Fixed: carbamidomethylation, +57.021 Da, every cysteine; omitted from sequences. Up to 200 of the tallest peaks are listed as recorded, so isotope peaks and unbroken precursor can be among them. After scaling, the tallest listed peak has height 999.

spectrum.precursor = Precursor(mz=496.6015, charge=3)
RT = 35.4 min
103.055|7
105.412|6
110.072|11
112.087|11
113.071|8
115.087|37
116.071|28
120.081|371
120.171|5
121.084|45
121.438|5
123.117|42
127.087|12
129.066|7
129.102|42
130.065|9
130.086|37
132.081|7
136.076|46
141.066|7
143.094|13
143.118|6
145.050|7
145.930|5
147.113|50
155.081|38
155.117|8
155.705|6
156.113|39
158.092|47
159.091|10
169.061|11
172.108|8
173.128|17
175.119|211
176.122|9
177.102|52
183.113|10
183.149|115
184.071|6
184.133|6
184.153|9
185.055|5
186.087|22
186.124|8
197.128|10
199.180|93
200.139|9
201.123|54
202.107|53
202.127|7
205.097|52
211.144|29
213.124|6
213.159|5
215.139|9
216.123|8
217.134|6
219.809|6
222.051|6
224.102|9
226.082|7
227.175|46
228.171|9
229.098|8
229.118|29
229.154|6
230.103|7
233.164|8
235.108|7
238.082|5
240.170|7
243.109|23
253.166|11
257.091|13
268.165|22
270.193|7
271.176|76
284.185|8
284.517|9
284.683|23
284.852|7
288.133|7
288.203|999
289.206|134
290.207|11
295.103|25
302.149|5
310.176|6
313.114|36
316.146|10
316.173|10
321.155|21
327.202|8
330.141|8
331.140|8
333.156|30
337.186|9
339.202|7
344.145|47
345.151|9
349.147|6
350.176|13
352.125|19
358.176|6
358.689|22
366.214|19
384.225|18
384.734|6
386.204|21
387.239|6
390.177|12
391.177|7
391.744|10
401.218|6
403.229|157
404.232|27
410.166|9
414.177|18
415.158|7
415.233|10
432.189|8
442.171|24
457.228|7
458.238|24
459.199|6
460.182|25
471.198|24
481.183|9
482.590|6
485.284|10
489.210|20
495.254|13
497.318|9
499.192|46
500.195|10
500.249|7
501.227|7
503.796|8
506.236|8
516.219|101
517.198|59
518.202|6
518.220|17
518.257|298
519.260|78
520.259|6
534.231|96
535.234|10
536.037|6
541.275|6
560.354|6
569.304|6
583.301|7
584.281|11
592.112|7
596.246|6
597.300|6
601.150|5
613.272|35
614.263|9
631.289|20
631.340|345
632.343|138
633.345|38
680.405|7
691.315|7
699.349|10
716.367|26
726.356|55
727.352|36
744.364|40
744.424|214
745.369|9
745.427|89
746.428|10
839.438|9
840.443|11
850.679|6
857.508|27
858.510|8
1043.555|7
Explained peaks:
| m/z | ion |
|---|---|
| 175.119 | y1+ |
| 288.203 | y2+ |
| 403.229 | y3+ |
| 518.257 | y4+ |
| 631.340 | y5+ |
| 316.173 | y5++ |
| 744.424 | y6+ |
| 857.508 | y7+ |
| 205.097 | b2+ |
| 333.156 | b3+ |
| 390.177 | b4+ |
| 534.231 | b6+ |
| 631.289 | b7+ |
| 744.364 | b8+ |
| 158.092 | y1-NH3+ |
| 270.193 | y2-H2O+ |
| 271.176 | y2-NH3+ |
| 386.204 | y3-NH3+ |
| 500.249 | y4-H2O+ |
| 501.227 | y4-NH3+ |
| 459.199 | b5-H2O+ |
| 460.182 | b5-NH3+ |
| 516.219 | b6-H2O+ |
| 517.198 | b6-NH3+ |
| 613.272 | b7-H2O+ |
| 726.356 | b8-H2O+ |
| 839.438 | b9-H2O+ |
| 177.102 | a2+ |
| 506.236 | a6+ |
| 716.367 | a8+ |
| 127.087 | int GP-CO |
| 155.081 | int GP |
| 183.149 | int PI-CO |
| 186.087 | int GQ |
| 199.180 | int IL-CO |
| 201.123 | int LD-CO |
| 211.144 | int PI |
| 227.175 | int IL |
| 229.118 | int LD |
| 243.109 | int GQG |
| 268.165 | int GPI |
| 330.141 | int GQGS |
| 344.145 | int LDD |
| 457.228 | int LLDD |
| 112.087 | Imm-R-NH3 |
| 120.081 | Imm-F |
| 121.084 | Imm-F iso1 |
| 176.122 | y1+ iso1 |
| 184.153 | int PI-CO iso1 |
| 202.127 | int LD-CO iso1 |
| 289.206 | y2+ iso1 |
| 290.207 | y2+ iso2 |
| 345.151 | int LDD iso1 |
| 391.177 | b4+ iso1 |
| 404.232 | y3+ iso1 |
| 518.202 | b6-NH3+ iso1 |
| 519.260 | y4+ iso1 |
| 520.259 | y4+ iso2 |
| 535.234 | b6+ iso1 |
| 632.343 | y5+ iso1 |
| 633.345 | y5+ iso2 |
| 745.369 | b8+ iso1 |
| 745.427 | y6+ iso1 |
| 746.428 | y6+ iso2 |
| 858.510 | y7+ iso1 |
Top hit: FGQGSGPILLDDLR (firm)
PTMs: none | Molecular formula: C66H106N18O21 | Intensity explained: 76% | Bond coverage: 11 of 13 | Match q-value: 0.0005 | Precursor neutral mass: 1486.783 Da

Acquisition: The proteins had been digested by trypsin. Spectra were acquired by HCD fragmentation; the instrument was Q Exactive.